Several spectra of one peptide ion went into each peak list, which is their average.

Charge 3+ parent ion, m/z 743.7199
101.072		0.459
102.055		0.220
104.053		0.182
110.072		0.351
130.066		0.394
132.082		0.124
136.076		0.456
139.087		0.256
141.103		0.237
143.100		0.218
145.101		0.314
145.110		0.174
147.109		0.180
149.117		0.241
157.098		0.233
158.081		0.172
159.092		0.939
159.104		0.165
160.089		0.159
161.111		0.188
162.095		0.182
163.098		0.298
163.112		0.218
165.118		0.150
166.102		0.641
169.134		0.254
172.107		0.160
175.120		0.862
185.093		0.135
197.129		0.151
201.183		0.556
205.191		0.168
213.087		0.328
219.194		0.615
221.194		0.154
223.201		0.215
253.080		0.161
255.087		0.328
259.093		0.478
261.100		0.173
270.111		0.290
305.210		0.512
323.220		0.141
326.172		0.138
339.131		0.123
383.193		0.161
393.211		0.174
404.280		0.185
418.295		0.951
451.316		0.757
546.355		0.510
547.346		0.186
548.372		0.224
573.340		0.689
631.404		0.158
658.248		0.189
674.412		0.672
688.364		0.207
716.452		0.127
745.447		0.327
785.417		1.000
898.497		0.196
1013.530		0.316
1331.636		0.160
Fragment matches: y1 175.120; y5 573.340; y6 688.364; y7 785.417; y7++ 393.211; y8 898.497; y9 1013.530; b1 418.295; b2 546.355; b3 674.412; b9 1331.636; internal-PDG 270.111; internal-DLP 326.172; internal-LPDG 383.193; internal-PDGSWD 658.248; Imm-Q 101.072; Imm-W 159.092; cleaved tag 305.210
Candidate sequences: {"[iTRAQ8plex]-IQQPDGSWDLPDGLIDR": "99%"}
PTMs: an iTRAQ 8-plex tag on the N-terminus; Chemical formula: C91[13C]7H153N26[15N]O32; Matched intensity: 42%; Bonds covered: 9 of 16

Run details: This one is from Escherichia coli. Dissociation method: HCD.